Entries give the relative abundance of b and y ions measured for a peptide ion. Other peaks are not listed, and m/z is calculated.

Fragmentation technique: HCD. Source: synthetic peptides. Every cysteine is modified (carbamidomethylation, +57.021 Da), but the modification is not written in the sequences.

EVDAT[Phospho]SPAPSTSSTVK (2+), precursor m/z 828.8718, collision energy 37
147.113, 450 (y1)
229.118, 460 (b2)
246.181, 200 (y2)
344.145, 999 (b3)
347.229, 170 (y3)
415.182, 390 (b4)
434.261, 230 (y4)
521.293, 190 (y5)
622.341, 180 (y6)
709.373, 240 (y7)
806.425, 370 (y8)
974.515, 390 (y10)
1061.547, 180 (y11)
1242.561, 250 (y12)

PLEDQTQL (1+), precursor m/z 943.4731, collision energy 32
211.144, 390 (b2)
260.160, 190 (y2)
340.187, 649 (b3)
455.214, 999 (b4)
583.272, 500 (b5)
684.320, 410 (b6)
812.378, 290 (b7)

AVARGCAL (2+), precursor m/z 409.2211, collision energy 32
132.102, 250 (y1)
171.113, 160 (b2)
203.139, 70 (y2)
242.150, 10 (b3)
308.155, 20 (b6++)
398.251, 40 (b4)
455.272, 30 (b5)
576.292, 40 (y5)
615.303, 290 (b6)
647.329, 999 (y6)
686.340, 200 (b7)
746.398, 100 (y7)

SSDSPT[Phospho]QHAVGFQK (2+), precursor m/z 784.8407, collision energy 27
147.113, 200 (y1)
275.171, 190 (y2)
290.098, 120 (b3)
377.130, 240 (b4)
422.240, 150 (y3)
474.183, 90 (b5)
479.261, 889 (y4)
578.330, 370 (y5)
596.779, 480 (y10++)
640.295, 999 (y11++)
649.367, 390 (y6)
697.809, 240 (y12++)
741.325, 90 (y13++)
786.426, 480 (y7)
914.484, 250 (y8)
920.315, 100 (b8)
991.352, 210 (b9)
1090.420, 330 (b10)
1192.551, 180 (y10)
1294.510, 140 (b12)
1422.569, 70 (b13)

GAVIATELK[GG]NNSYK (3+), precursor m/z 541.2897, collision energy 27
129.066, 130 (b2)
147.113, 110 (y1)
228.134, 470 (b3)
310.176, 70 (y2)
341.218, 70 (b4)
397.208, 110 (y3)
412.255, 20 (b5)
434.220, 50 (y6++)
490.762, 150 (y7++)
511.251, 80 (y4)
555.283, 100 (y8++)
605.807, 500 (y9++)
625.294, 340 (y5)
641.325, 999 (y10++)
697.867, 699 (y11++)
747.402, 220 (y12++)
867.432, 270 (y6)
980.516, 190 (y7)
1109.559, 120 (y8)
1210.606, 100 (y9)
1281.643, 80 (y10)

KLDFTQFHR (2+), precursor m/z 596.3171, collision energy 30
175.119, 358 (y1)
242.186, 174 (b2)
312.178, 109 (y2)
357.213, 185 (b3)
418.214, 43 (y6++)
459.246, 141 (y3)
475.728, 119 (y7++)
504.282, 33 (b4)
532.270, 130 (y8++)
587.305, 358 (y4)
688.353, 337 (y5)
835.421, 445 (y6)
880.456, 22 (b7)
950.448, 999 (y7)
1017.515, 54 (b8)
1063.532, 456 (y8)

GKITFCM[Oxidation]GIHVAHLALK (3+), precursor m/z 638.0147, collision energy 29
147.113, 642 (y1)
186.124, 928 (b2)
260.197, 214 (y2)
299.208, 357 (b3)
331.234, 143 (y3)
400.255, 71 (b4)
444.318, 71 (y4)
444.774, 143 (y8++)
652.414, 214 (y6)
666.334, 71 (b12++)
683.360, 214 (y12++)
734.863, 214 (b13++)
756.894, 357 (y13++)
791.405, 214 (b14++)
807.418, 999 (y14++)
826.924, 285 (b15++)
863.960, 785 (y15++)
883.466, 143 (b16++)
888.541, 285 (y8)